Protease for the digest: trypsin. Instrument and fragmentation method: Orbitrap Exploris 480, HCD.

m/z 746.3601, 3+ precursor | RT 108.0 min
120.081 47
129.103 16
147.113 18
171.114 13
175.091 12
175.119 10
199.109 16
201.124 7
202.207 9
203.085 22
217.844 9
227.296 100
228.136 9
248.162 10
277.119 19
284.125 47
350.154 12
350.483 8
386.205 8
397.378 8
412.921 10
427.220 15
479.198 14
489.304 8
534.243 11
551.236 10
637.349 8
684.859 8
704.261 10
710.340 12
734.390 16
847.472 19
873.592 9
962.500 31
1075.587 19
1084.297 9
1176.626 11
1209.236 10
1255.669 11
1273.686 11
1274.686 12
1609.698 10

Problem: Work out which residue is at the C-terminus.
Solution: Lysine, K.

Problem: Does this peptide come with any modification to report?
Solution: Nope.

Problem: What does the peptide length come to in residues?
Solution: It contains 20 residues.

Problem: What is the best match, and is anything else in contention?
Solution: MAFEMAPADPTLDLNMQLTK
Probability: 0.99

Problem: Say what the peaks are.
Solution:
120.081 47 imm F
129.103 16 y1-H2O
147.113 18 y1
171.114 13 none
175.091 12 a2
175.119 10 none
199.109 16 none
201.124 7 none
202.207 9 none
203.085 22 b2
217.844 9 none
227.296 100 none
228.136 9 none
248.162 10 y2
277.119 19 none
284.125 47 int(PAD)
350.154 12 b3
350.483 8 none
386.205 8 none
397.378 8 none
412.921 10 none
427.220 15 int(DPTL)
479.198 14 b4
489.304 8 y4
534.243 11 none
551.236 10 none
637.349 8 y11^2+
684.859 8 none
704.261 10 none
710.340 12 none
734.390 16 y6
847.472 19 y7
873.592 9 none
962.500 31 y8
1075.587 19 y9
1084.297 9 none
1176.626 11 y10
1209.236 10 none
1255.669 11 y11-H2O
1273.686 11 y11
1274.686 12 y11 13C
1609.698 10 none

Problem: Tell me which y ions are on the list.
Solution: y1, y2, y4, y6, y7, y8, y9, y10 and y11.